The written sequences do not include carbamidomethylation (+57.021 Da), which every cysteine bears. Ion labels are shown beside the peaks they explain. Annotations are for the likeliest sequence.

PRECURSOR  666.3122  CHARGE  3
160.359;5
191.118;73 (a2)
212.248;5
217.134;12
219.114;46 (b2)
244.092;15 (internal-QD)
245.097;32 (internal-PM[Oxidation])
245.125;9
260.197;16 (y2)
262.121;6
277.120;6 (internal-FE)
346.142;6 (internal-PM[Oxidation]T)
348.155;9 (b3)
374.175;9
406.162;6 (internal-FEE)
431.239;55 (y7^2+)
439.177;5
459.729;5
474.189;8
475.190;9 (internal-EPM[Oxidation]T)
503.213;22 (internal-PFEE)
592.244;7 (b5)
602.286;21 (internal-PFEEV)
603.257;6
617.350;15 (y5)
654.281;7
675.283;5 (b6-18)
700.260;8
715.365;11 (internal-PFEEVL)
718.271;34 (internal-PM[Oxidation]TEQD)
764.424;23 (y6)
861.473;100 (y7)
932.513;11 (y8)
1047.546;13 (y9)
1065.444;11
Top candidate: AFEPM[Oxidation]TEQDAPFEEVLK 0.95
Calculated monoisotopic mass: 1995.9136 Da
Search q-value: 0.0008
Source protein: Vitellogenin (RvY_01073-1, A0A1D1UL42)
Protein positions: 122-138
Organism: Ramazzottius varieornatus
Precursor neutral mass: 1995.915 Da
Stretches of unproven order: A1-F2, P4-M5, T6-Q8, E13-V15, L16-K17

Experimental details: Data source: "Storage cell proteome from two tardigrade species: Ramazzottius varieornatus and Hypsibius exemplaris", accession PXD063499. Organisms in this study: Ramazzottius varieornatus and Hypsibius exemplaris. Sample details: material: storage cells; treatment: starved 48 h. Protease: trypsin. How were the spectra acquired? On Orbitrap Exploris 480, using HCD.